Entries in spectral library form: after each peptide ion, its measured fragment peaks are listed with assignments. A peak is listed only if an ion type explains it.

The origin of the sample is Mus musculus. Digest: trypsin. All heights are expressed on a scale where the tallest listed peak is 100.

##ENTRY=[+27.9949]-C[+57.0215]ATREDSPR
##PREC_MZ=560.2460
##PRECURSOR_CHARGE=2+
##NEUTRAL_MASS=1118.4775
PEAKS
(102.055 13.2) Imm-E | (112.086 9.4) Imm-R-NH3 | (158.091 16.2) y1-NH3 |
(175.119 58.0) y1 | (189.031 12.3) b1 | (255.145 33.1) y2-NH3 |
(260.067 9.6) b2 | (272.168 20.3) y2 | (329.189 11.5) int(ATR) |
(359.204 90.8) y3 | (380.186 7.2) y6++ | (474.228 11.8) y4 |
(551.247 31.4) p-H2O++ | (603.261 12.7) y5 | (646.263 8.1) b5 |
(742.338 13.0) y6-NH3 | (761.287 100.0) b6 | (843.389 14.5) y7-NH3 |
(848.319 35.0) b7 | (945.363 9.7) b8
//
Chance of being right: 0.90

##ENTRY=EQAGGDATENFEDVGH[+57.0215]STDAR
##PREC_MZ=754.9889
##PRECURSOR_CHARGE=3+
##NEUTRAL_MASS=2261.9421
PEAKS
(102.055 17.0) a1 | (120.081 6.6) Imm-F | (129.066 51.4) int(AG) |
(175.119 25.5) y1 | (230.077 11.4) int(GGD) | (240.098 89.1) b2-H2O |
(244.094 5.4) int(EN) | (246.155 100.0) y2 | (258.108 30.5) b2 |
(301.114 25.4) int(AGGD) | (311.135 41.3) b3-H2O | (329.145 5.6) b3 |
(368.156 11.7) b4-H2O | (450.221 5.6) y8++ | (462.230 9.6) y4 |
(540.205 8.0) b6-H2O | (549.261 29.3) y5 | (572.255 6.4) y10++ |
(645.788 11.1) y11++ | (702.810 19.8) y12++ | (743.339 24.6) y6 |
(758.319 5.3) y13-H2O++ | (758.826 6.3) y13-H2O++ 13C | (767.333 15.4) y13++ |
(800.362 40.4) y7 | (817.855 25.6) y14++ | (844.861 5.9) y15-NH3++ |
(853.373 17.4) y15++ | (899.434 22.8) y8 | (910.889 5.8) y16++ |
(939.401 7.8) y17++ | (959.396 7.2) y18-NH3++ | (967.909 14.9) y18++ |
(994.917 7.2) y19-NH3++ | (1003.425 20.4) y19++ | (1014.456 22.8) y9 |
(1143.500 23.6) y10 | (1290.568 13.4) y11 | (1404.616 14.6) y12 |
(1533.649 5.6) y13
//
Chance of being right: 0.90

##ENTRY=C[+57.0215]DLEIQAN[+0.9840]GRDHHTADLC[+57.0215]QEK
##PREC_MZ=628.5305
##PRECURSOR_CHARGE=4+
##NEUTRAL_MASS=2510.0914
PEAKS
(101.071 23.1) Imm-Q | (102.055 14.5) Imm-E | (110.072 47.8) Imm-H |
(129.102 74.7) y1-H2O | (130.086 22.1) y1-NH3 | (133.043 34.7) a1 |
(147.113 36.7) y1 | (244.093 100.0) int(AN[+0.9840]G) | (276.065 68.3) b2 |
(389.147 23.4) b3 | (518.190 15.5) b4 | (522.908 11.8) y13+++ |
(542.246 18.9) y9-H2O++ | (551.255 15.2) y9++ | (610.781 16.9) y10-H2O++ |
(665.310 17.0) y17+++ | (677.330 20.4) y5 | (783.857 20.7) y13++ |
(841.370 21.4) y14++ | (863.389 26.2) y7 | (867.890 13.7) y15-H2O++ |
(868.388 17.2) y15-H2O++ 13C | (876.891 30.7) y15++ | (932.408 16.8) y16-NH3++ |
(940.917 16.5) y16++ | (964.437 29.1) y8
//
Chance of being right: 0.98

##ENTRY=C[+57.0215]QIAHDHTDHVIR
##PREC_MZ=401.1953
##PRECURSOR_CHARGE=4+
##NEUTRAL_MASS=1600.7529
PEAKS
(110.072 100.0) Imm-H | (133.043 25.9) a1 | (175.119 60.2) y1 |
(181.108 10.7) int(AH-CO) | (209.103 22.7) int(AH) | (225.099 8.0) int(HD-CO) |
(253.093 30.4) int(HD) | (262.668 24.7) y4++ | (271.176 5.1) y2-NH3 |
(272.069 6.6) b2-NH3 | (288.203 44.1) y2 | (289.096 15.1) b2 |
(324.130 8.1) int(AHD) | (354.141 8.7) int(DHT) | (370.708 7.8) y6++ |
(377.188 23.7) y9+++ | (387.271 47.0) y3 | (430.230 10.4) y7-H2O++ |
(438.560 4.6) y11+++ | (439.235 14.8) y7++ | (487.742 10.2) y8-H2O++ |
(496.750 17.3) y8++ | (524.330 31.9) y4 | (565.278 11.6) y9++ |
(600.797 9.3) y10++ | (639.356 13.8) y5 | (740.404 16.4) y6 |
(877.460 7.3) y7 | (992.481 4.5) y8
//
Chance of being right: 0.99